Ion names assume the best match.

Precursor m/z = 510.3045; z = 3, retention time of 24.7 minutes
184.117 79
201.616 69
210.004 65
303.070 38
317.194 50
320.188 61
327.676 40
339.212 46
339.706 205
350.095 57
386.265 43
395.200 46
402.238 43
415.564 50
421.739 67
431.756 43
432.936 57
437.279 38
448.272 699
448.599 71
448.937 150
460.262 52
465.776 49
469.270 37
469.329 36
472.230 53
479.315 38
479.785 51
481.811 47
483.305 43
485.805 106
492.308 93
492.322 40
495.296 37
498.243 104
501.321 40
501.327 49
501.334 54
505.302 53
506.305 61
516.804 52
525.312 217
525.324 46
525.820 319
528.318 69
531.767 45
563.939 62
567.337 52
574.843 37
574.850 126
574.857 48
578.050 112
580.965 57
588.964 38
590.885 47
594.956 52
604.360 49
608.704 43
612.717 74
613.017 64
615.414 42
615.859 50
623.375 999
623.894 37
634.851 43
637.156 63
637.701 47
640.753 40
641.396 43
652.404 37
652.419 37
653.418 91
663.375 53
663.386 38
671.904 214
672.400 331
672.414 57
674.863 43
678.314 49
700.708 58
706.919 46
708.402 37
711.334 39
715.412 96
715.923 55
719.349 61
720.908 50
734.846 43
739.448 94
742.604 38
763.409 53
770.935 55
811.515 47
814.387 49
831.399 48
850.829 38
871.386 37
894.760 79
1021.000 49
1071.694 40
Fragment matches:
mz,ion
652.419,y6
739.448,y7 +S
448.272,y8 2+ +R
525.312,y10 2+ +PG
574.850,y11 2+ +V
623.375,y12 2+ +P
671.904,y13 2+ +P
715.412,y14 2+ +S
516.804,y10-NH3 2+
663.386,y13-NH3 2+
604.360,int(PPVPGR)
672.400,y13 2+ M+1
Likeliest peptide: VSPPVPGRSPGLPIR, 0.99
Theoretical neutral mass: 1527.8885 Da
Precursor error: +2.0 ppm
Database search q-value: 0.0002
Organism: Mus musculus

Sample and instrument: The origin of the sample is Mus musculus. Sample details: material: cerebellum; extract: endogenous peptide extract. The experiment did not involve protease digestion of the sample. Analysis was carried out on timsTOF HT.